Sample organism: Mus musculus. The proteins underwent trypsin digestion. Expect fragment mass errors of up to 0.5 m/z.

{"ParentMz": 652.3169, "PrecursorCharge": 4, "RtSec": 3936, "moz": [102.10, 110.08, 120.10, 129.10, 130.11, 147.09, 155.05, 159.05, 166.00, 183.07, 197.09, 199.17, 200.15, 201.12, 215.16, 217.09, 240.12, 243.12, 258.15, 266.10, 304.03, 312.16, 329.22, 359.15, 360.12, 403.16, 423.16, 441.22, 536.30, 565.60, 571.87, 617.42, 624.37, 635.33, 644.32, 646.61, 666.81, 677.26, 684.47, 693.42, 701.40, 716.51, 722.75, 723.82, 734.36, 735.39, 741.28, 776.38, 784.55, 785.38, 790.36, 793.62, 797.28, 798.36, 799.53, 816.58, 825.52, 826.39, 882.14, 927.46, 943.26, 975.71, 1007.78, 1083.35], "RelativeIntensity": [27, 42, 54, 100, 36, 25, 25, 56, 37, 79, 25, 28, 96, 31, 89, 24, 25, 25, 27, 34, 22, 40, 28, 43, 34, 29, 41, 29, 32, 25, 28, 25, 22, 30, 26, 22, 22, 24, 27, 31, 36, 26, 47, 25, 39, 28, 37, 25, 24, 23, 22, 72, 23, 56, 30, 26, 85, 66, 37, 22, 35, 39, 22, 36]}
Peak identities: 110.08 immonium H, 120.10 immonium F, 129.10 y1-H2O, 147.09 y1, 159.05 immonium W, 200.15 b2, 258.15 y2-H2O, 329.22 b3, 423.16 y3, 536.30 y4, 571.87 y9²⁺, 776.38 b13²⁺, 798.36 y6, 799.53 y6 M+1, 825.52 y13²⁺, 882.14 y14²⁺, 1083.35 y17²⁺
Proposed peptide: AQELSEWIHQLESEKFDLM(ox)EK - 0.99
Molecular formula: C115H176N28O39S; Precursor error: +0.6 ppm; Share of listed intensity explained: 34%; Protein match: Troponin T, slow skeletal muscle (Tnnt1, O88346); Position in protein: 207-227; Order taken from the database: A1-Q2, S5-W7, H9-E12, E14-K15, F16-D17, M19-E20